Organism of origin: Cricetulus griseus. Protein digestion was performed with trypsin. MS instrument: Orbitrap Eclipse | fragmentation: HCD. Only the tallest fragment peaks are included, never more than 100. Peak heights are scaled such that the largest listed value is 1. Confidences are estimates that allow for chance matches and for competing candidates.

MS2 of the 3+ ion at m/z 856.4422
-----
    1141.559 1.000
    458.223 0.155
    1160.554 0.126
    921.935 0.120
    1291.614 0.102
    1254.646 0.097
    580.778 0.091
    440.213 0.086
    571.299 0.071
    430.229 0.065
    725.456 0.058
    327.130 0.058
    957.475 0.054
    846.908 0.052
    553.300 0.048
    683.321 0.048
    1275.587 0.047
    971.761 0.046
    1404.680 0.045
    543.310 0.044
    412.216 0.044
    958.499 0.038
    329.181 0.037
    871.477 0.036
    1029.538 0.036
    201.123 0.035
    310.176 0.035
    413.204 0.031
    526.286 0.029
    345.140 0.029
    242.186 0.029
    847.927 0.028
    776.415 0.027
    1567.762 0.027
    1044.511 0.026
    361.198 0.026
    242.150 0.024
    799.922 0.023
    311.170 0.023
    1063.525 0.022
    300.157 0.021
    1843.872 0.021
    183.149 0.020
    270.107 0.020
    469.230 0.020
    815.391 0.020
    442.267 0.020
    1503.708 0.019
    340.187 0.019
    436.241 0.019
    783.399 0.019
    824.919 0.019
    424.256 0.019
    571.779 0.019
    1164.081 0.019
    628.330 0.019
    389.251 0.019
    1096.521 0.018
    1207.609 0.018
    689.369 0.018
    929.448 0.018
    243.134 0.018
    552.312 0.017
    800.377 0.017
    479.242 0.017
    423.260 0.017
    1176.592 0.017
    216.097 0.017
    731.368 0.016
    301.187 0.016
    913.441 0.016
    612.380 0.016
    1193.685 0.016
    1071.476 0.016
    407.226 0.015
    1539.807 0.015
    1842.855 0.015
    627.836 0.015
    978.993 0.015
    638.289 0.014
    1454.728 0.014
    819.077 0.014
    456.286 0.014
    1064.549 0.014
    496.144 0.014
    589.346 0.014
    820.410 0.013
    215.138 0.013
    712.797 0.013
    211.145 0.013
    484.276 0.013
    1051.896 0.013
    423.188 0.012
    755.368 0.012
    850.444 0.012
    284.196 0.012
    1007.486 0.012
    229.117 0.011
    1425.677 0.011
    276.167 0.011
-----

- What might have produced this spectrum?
  1) LKAELGIPLEEVDPNEMHYLTR (99%)

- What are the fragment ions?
  242.186 b2; 276.167 y2; 389.251 y3; 424.256 b4-H2O; 442.267 b4; 552.312 y4; 571.779 y9-H2O++; 580.778 y9++; 612.380 b6; 638.289 y10++; 689.369 y5; 725.456 b7; 820.410 y6; 850.444 precursor-H2O+++; 913.441 y15-NH3++; 921.935 y15++; 1063.525 y18++; 1160.554 y9; 1193.685 b11; 1275.587 y10; 1503.708 y12; 1842.855 y15; 1843.872 y15 isotope
Probable second peptide in the scan: DIISRDELFSDIYK, charge 2, m/z 857.44; its peaks: 229.117 b2; 310.176 y2; 423.260 y3; 1176.592 b10; 1291.614 b11; 1567.762 b13